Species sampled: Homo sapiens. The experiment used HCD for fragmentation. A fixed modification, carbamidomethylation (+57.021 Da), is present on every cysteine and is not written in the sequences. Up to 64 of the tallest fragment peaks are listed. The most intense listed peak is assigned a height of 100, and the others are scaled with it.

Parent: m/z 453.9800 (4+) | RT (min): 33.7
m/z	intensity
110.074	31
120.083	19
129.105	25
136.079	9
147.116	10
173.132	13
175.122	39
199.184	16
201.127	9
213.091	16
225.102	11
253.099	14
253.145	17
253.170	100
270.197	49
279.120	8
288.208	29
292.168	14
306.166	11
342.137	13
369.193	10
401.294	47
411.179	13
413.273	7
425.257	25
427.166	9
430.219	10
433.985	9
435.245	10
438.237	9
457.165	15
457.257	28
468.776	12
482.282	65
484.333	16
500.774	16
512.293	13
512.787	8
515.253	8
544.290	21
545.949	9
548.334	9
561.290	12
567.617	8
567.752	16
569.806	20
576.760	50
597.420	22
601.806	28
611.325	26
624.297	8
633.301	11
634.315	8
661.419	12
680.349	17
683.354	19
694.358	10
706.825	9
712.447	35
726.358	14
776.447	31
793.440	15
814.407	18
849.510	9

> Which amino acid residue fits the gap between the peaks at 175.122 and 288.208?
Gap 113.086: leucine or isoleucine (L/I), residue mass 113.084.

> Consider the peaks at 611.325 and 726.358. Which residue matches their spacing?
The separation is 115.033, consistent with aspartate (D) at residue mass 115.027.

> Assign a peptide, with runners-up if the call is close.
LRPDEDSSHDLM[Oxidation]LLR
Probability correct: 99%
Not ruled out: none in contention

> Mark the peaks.
110.074 (imm. H) | 175.122 (y1) | 213.091 (internal PD) | 225.102 (internal SH) | 253.099 (internal HD) | 253.170 (b2-NH3) | 270.197 (b2) | 288.208 (y2) | 306.166 (b5^2) | 342.137 (internal PDE) | 369.193 (internal RPD) | 401.294 (y3) | 425.257 (y7-CH4SO^2) | 427.166 (internal DSSH) | 457.165 (internal PDED) | 457.257 (y7^2) | 468.776 (y8-CH4SO^2) | 482.282 (b4) | 484.333 (y4-CH4SO) | 500.774 (y8^2) | 512.293 (y9-CH4SO^2) | 515.253 (y13^3) | 544.290 (y9^2) | 548.334 (y4) | 567.752 (b10-H2O^2) | 569.806 (y10-CH4SO^2) | 576.760 (b10^2) | 597.420 (y5-CH4SO) | 601.806 (y10^2) | 611.325 (b5) | 624.297 (b11-H2O^2) | 633.301 (b11^2) | 661.419 (y5) | 706.825 (b12^2) | 712.447 (y6-CH4SO) | 726.358 (b6) | 776.447 (y6) | 849.510 (y7-CH4SO)